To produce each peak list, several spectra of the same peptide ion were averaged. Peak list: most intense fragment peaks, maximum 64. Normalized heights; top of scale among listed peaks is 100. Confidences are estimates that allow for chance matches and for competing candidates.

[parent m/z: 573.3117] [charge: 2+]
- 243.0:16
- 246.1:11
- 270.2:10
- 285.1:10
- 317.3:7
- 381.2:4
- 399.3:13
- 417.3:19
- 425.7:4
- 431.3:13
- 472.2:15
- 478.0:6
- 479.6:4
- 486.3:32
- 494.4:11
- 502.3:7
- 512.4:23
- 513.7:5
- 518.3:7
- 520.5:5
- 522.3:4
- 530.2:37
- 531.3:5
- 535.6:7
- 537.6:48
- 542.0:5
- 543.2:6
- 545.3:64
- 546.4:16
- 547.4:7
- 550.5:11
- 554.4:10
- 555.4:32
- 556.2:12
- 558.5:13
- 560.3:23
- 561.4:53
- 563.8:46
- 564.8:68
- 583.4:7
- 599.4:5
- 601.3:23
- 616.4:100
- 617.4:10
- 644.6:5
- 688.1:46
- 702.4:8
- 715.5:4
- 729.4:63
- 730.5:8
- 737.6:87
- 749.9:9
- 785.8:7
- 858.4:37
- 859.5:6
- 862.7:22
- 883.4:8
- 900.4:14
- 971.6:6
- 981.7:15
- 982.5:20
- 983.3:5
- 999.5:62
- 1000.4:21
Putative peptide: SSLELANNAVK
Assignment confidence: 99%
Formula: C48H84N14O18 | Theoretical neutral mass: 1144.6088 Da | Explained intensity: 48% | Cleavages seen: 9 of 10
Assigned peaks:
246.1: y2
270.2: b3-H2O
317.3: y3
399.3: b4-H2O
417.3: b4
431.3: y4
486.3: y9^2
502.3: a5
530.2: b5
531.3: b5 iso1
545.3: y5
546.4: y5 iso1
583.4: b6-H2O
599.4: y6-NH3
601.3: b6
616.4: y6
617.4: y6 iso1
729.4: y7
730.5: y7 iso1
858.4: y8
859.5: y8 iso1
883.4: b9-NH3
900.4: b9
982.5: b10-NH3
999.5: b10
1000.4: b10 iso1

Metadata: In terms of species, the sample is from Schizosaccharomyces pombe. Fragmentation mode: CID. Low-resolution MS/MS; allow 0.5 m/z on fragment masses.